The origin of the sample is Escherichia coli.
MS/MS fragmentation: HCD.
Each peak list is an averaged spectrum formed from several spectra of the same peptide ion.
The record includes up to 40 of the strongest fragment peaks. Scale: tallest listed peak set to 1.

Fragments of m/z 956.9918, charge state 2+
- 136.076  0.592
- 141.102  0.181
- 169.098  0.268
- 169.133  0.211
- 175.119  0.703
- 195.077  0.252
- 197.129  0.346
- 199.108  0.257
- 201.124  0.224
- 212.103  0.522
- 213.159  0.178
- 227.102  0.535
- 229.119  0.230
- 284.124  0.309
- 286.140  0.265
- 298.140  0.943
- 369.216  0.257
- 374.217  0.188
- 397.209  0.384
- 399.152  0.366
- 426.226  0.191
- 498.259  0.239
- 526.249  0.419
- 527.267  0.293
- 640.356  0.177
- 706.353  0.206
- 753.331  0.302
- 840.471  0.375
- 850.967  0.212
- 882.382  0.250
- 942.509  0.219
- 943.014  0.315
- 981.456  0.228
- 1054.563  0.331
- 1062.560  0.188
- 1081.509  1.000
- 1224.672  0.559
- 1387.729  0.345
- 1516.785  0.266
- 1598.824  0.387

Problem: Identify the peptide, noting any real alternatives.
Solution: {"PEAVEYGLVDSILTHRN": "very strong, 99%"}

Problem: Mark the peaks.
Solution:
- 136.076: immonium Y
- 199.108: a2
- 201.124: internal-SI
- 213.159: internal-LV
- 227.102: b2
- 229.119: internal-VE
- 298.140: b3
- 369.216: a4
- 397.209: b4
- 426.226: y3
- 498.259: a5
- 526.249: b5
- 527.267: y4
- 640.356: y5
- 840.471: y7
- 1054.563: y9
- 1224.672: y11
- 1387.729: y12
- 1516.785: y13
- 1598.824: y14-NH3

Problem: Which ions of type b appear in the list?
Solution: b2, b3, b4 and b5.

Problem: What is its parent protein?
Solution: ATP-dependent Clp protease proteolytic subunit (clpP, P0A6G7), residues 191 to 207.

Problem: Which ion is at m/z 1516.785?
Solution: m/z 1516.785 = y13; the last 13 residues (EYGLVDSILTHRN), charge 1+.

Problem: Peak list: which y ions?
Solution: y3, y4, y5, y7, y9, y11, y12 and y13.